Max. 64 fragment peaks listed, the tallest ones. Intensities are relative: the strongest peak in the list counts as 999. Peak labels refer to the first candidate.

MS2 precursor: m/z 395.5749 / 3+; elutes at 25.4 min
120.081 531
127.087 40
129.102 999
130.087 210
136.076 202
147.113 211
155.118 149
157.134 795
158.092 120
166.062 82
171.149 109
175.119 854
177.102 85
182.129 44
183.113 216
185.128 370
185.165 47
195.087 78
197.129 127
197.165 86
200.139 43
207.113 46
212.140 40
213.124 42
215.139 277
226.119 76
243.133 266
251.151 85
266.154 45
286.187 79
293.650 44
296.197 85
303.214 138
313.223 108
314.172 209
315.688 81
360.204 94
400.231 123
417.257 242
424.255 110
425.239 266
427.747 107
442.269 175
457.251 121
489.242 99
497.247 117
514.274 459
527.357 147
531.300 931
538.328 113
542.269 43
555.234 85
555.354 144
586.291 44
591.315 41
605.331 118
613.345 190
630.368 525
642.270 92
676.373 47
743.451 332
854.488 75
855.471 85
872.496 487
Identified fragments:
m/z 175.119: y1
m/z 303.214: y2
m/z 417.257: y3
m/z 531.300: y4
m/z 266.154: y4 2+
m/z 630.368: y5
m/z 315.688: y5 2+
m/z 743.451: y6
m/z 872.496: y7
m/z 200.139: b2
m/z 313.223: b3
m/z 442.269: b4
m/z 555.354: b5
m/z 158.092: y1-NH3
m/z 286.187: y2-NH3
m/z 400.231: y3-NH3
m/z 514.274: y4-NH3
m/z 613.345: y5-NH3
m/z 854.488: y7-H2O
m/z 855.471: y7-NH3
m/z 427.747: y7-H2O 2+
m/z 182.129: b2-H2O
m/z 183.113: b2-NH3
m/z 296.197: b3-NH3
m/z 424.255: b4-H2O
m/z 425.239: b4-NH3
m/z 213.124: b4-NH3 2+
m/z 538.328: b5-NH3
m/z 527.357: a5
m/z 157.134: int AI-CO
m/z 185.128: int AI
m/z 215.139: int IE-CO
m/z 243.133: int IE
m/z 314.172: int AIE
Top candidate: KAIEIVNNKR
Match confidence: very strong, 99%
Chemical formula: C51H93N17O15
Intensity explained: 67%
Bond coverage: 8 of 9
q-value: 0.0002
Protein's organism: Treponema denticola
Neutral mass: 1183.703 Da

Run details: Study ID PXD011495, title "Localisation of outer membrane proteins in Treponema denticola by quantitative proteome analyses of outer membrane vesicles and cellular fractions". Biological source: Treponema denticola ATCC 35405. The sample: strain: ATCC 35405. Proteins were digested with trypsin. Instrument used: Q Exactive.